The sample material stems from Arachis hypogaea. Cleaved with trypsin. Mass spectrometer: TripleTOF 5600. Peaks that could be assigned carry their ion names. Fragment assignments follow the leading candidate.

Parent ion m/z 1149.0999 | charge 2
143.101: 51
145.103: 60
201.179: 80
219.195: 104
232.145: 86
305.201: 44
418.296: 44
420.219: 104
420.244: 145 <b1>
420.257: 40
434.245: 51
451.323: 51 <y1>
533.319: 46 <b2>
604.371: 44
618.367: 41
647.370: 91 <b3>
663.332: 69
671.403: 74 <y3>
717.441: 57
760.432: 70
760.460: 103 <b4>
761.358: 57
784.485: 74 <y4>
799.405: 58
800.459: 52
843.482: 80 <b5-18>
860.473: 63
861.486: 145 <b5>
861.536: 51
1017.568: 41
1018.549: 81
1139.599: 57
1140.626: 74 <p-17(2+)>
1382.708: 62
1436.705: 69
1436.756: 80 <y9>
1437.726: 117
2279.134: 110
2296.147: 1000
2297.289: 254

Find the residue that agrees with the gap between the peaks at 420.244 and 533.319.
The step is 113.075; leucine or isoleucine (L/I) has residue mass 113.084 and matches it.

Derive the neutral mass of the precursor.
With 1.00728 as the proton mass, (m/z − 1.00728) × 2 = 2296.185 Da.

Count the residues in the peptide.
The peptide has 14 residues.

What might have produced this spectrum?
(itraq8)-DLNLTPNYYDLYGK(itraq8)
Match probability: 0.99